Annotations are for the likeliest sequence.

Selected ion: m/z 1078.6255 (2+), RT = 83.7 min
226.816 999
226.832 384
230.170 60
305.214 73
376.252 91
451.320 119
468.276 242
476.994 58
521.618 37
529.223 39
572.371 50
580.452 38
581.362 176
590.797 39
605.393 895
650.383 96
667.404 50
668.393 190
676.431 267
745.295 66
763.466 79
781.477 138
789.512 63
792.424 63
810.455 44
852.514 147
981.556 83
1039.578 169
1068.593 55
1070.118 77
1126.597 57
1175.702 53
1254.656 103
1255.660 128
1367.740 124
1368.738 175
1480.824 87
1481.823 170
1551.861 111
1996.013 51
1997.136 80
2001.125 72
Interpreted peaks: 451.320 y(1)+, 605.393 y(3)+, 676.431 y(4)+, 789.512 y(5)+, 1175.702 y(9)+, 468.276 b(1)+, 581.362 b(2)+, 668.393 b(3)+, 781.477 b(4)+, 852.514 b(5)+, 981.556 b(6)+, 1068.593 b(7)+, 1254.656 b(9)+, 1367.740 b(10)+, 1480.824 b(11)+, 1551.861 b(12)+, 650.383 b(3)-H2O+, 763.466 b(4)-H2O+, 1070.118 parent-NH3++, 305.214 tag ion, 1255.660 b(9)+ iso1, 1368.738 b(10)+ iso1
Top candidate: [TMTpro]-YLSIAESGELLAPGK[TMTpro], probability 0.99
Monoisotopic mass: 2155.2386 Da
Precursor error: -1.0 ppm
Share of listed intensity explained: 57%
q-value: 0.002
Protein match: Transporter (Bd1738, Q6MM98)
Location: 20-34
Precursor neutral mass: 2155.236 Da
Termini: one end was not made by the enzyme

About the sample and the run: The protease here was trypsin. Measured on Orbitrap Fusion Lumos.